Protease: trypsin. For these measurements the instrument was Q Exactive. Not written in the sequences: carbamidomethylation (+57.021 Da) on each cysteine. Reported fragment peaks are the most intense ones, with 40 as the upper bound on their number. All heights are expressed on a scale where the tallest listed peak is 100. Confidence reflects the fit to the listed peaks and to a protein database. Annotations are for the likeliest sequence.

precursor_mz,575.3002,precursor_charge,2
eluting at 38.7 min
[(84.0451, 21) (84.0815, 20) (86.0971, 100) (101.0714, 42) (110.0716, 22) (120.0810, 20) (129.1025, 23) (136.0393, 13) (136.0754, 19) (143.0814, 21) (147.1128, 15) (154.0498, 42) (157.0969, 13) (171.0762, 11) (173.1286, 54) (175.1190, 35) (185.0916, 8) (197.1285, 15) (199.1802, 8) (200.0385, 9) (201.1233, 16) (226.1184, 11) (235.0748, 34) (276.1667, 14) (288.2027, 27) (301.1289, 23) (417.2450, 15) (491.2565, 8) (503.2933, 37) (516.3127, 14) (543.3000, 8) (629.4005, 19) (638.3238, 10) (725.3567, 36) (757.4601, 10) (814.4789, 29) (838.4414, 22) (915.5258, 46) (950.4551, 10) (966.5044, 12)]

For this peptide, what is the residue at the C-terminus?
The residue is arginine (R).

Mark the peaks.
175.1190	y1 +R
288.2027	y2 +L
417.2450	y3 +E
516.3127	y4 +V
629.4005	y5 +L
757.4601	y6 +Q
814.4789	y7 +G
915.5258	y8 +T
235.0748	b2 +SM[Oxidation]
171.0762	b2-CH4SO
543.3000	p-CH4SO++
84.0451	E-H2O immonium
86.0971	L/I immonium
101.0714	Q immonium

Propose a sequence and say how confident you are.
#1 SM[Oxidation]TGQLVELR [almost certain, 99%]

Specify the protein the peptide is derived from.
RND transporter, hydrophobe/amphiphile efflux-1 (HAE1) family (MXAN_2967, Q1D847), residues 767 to 776.

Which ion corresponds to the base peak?
m/z 86.0971, ion L/I immonium, the immonium ion of leucine or isoleucine.